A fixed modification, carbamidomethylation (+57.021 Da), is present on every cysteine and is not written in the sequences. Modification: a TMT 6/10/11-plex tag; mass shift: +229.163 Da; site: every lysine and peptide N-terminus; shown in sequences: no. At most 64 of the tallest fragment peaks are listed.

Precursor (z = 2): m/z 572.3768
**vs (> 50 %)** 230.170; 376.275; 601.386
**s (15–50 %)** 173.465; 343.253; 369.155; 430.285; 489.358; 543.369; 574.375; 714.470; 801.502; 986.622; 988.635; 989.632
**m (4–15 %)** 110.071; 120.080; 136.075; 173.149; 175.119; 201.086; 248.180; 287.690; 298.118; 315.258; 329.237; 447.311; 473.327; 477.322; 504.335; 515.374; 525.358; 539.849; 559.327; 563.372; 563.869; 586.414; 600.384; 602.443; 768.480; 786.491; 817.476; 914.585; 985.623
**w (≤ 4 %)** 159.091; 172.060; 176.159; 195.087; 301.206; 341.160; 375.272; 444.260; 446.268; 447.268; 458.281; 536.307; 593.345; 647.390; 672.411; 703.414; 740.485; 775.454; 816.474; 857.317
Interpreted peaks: y1 +K = 376.275, y3 +AG = 504.335, y4 +P = 601.386, y5 +L = 714.470, y6 +S = 801.502, b1 +L = 343.253, b2 +S = 430.285, b3 +L = 543.369, b6 +PAG = 768.480, b3-H2O = 525.358, a1 = 315.258, a3 = 515.374, a6 = 740.485, parent-H2O^2 = 563.372, parent-NH3^2 = 563.869, whole tag = 230.170
Suggested sequence: LSLPAGK (60%); else SLLPAGK (15%)
These differ by one swap of neighbours.

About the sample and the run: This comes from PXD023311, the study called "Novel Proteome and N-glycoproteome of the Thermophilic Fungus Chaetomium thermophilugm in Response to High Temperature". This one is from Thermochaetoides thermophila. The sample: strain: CGMCC 3.17990; material: mycelium; medium: CCM medium; time: 3 days growth; temperature: 30, 50 and 55 °C mixed in one TMT set; fraction: 8. Digested with trypsin. The peptide ions were fragmented by HCD; the mass spectrometer was Q Exactive Plus.